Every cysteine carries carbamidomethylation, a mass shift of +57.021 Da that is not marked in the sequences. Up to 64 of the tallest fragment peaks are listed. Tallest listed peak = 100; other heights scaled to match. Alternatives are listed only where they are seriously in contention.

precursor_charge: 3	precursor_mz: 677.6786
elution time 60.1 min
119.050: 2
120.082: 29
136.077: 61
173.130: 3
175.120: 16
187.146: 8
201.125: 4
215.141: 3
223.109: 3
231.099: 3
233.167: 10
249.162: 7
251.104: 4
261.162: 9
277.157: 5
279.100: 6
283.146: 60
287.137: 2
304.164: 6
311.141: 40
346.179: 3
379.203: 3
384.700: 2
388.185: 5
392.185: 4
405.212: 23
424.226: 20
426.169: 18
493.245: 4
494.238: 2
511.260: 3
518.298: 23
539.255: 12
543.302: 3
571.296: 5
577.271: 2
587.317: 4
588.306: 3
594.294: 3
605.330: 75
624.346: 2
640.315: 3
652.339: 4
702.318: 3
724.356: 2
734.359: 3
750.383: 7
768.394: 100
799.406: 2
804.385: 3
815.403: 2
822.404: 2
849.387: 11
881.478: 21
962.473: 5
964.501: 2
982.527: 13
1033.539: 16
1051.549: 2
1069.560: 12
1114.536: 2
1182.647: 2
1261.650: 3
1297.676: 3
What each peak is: immonium F (120.082); immonium Y (136.077); int(LS-CO) (173.130); y1 (175.120); int(TL-CO) (187.146); int(LS) (201.125); int(TL) (215.141); int(YS-CO) (223.109); int(TE) (231.099); int(LF-CO) (233.167); int(YL-CO) (249.162); int(YS) (251.104); int(LF) (261.162); int(YL) (277.157); int(YD) (279.100); a2 (283.146); y2-NH3 (287.137); y2 (304.164); b2 (311.141); y6^2+ (384.700); y3-NH3 (388.185); int(YDL) (392.185); y3 (405.212); b3 (424.226); int(FYD) (426.169); y4 (518.298); int(LFYD) (539.255); a4 (543.302); b4 (571.296); y5-H2O (587.317); y5-NH3 (588.306); y5 (605.330); b5 (734.359); y6-H2O (750.383); y6 (768.394); b6 (849.387); y7 (881.478); b7 (962.473); y8 (982.527); y9-H2O (1051.549); y9 (1069.560); y10 (1182.647); y11 (1297.676)
Putative IDs:
  FYLFYDLSTLYSLTER	99%
Calculated mass: 2030.0037 Da | Mass error: +5.1 ppm | Protein: Toll-like receptor 2 (TLR2, O60603) | Species: Homo sapiens | Order not shown by the fragments: F1-Y2

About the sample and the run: This one is from Homo sapiens. Proteins were cut into peptides with trypsin. Fragmentation by HCD.